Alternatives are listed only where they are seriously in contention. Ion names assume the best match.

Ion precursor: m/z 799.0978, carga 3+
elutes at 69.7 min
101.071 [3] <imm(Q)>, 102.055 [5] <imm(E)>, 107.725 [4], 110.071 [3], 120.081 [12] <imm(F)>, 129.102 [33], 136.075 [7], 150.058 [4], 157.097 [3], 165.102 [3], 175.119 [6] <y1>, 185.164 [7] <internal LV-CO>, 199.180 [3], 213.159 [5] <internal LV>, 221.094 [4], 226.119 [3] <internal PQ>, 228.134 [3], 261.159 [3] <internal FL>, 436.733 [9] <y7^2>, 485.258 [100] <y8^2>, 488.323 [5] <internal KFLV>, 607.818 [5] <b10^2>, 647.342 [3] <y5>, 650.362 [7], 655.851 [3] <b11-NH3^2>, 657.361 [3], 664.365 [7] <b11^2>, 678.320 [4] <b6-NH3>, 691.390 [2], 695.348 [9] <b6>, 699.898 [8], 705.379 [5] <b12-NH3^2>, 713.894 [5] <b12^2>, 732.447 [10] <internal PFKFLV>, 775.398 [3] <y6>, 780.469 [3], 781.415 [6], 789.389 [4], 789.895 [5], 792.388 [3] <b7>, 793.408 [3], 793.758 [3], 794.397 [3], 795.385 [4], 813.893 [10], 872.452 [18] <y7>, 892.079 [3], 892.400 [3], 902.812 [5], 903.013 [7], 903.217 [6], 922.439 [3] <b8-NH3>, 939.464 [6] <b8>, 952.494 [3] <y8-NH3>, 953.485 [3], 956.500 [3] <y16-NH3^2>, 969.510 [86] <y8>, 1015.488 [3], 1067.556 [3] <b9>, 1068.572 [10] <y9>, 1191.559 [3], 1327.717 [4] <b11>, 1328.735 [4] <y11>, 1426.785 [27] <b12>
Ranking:
1) [-17.0265]-QIKNNNPFKFLVPPQESQKR - near certain, 99%
Elemental formula: C109H171N31O30
Calculated monoisotopic mass: 2394.2808 Da
Share of listed intensity explained: 71%
Backbone bonds with an ion: 11 of 19

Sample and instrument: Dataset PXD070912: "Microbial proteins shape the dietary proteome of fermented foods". Sample details: material: tempeh; extract: SDS lysate, S-Trap tryptic peptides. Proteins were cut into peptides with trypsin. Instrument: Orbitrap Exploris 480; fragmentation: HCD.